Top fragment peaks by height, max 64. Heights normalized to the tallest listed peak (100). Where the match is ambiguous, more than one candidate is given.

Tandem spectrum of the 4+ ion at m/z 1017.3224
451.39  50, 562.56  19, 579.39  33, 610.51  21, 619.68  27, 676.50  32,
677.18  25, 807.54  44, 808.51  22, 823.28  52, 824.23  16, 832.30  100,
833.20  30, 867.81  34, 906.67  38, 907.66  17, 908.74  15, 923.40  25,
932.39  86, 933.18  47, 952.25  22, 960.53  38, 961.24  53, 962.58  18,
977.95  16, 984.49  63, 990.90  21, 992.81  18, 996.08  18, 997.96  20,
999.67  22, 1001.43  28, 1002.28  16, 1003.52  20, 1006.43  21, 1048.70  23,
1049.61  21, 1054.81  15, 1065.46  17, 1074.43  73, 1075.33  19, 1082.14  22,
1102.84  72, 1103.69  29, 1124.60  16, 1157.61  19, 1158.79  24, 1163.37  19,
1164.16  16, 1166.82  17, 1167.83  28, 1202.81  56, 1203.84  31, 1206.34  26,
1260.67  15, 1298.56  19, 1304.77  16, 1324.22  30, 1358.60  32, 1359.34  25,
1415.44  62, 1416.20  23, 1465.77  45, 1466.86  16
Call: K[+304.2071]PVLPALTINPTIAEGPSPTSEGASEANLVDLQK[+304.2071], 0.85; alternatively [+304.2071]-KPVLPALTINPTIAEGPSPTSEGASEANLVDLQK[+304.2071], 0.05
The peaks do not settle the modification site.
PTMs: a TMTpro tag on K1 and a TMTpro tag on K34 | Precursor mass error: +2.7 ppm | Matched intensity: 44% | Bonds covered: 12 of 33 | Protein's organism: Homo sapiens | Measured neutral mass: 4065.260 Da | Order not shown by the fragments: K1-T8, P11-I13, P17-A24, S25-L29, D31-L32
Peak annotations (first sequence): 451.39 is y1 | 579.39 is y2 | 807.54 is y4 | 906.67 is y5 | 1074.43 is y18^2 | 1102.84 is y19^2 | 1202.81 is y21^2 | 1358.60 is y24^2 | 1415.44 is y25^2 | 1124.60 is b8 | 619.68 is b9^2 | 676.50 is b10^2 | 832.30 is b13^2 | 867.81 is b14^2 | 932.39 is b15^2 | 960.53 is b16^2 | 1324.22 is b24^2 | 808.51 is y4 iso1 | 907.66 is y5 iso1

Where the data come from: Sample species: Homo sapiens. Sample conditions: strain: HEK293T; material: cultured cells; extract: AHA-labelled newly synthesized proteins, streptavidin enrichment. Proteins were proteolysed with trypsin. The fragmentation method was CID, and the measurements were made on Orbitrap Fusion Lumos. Fragment m/z values are accurate only to about 0.5.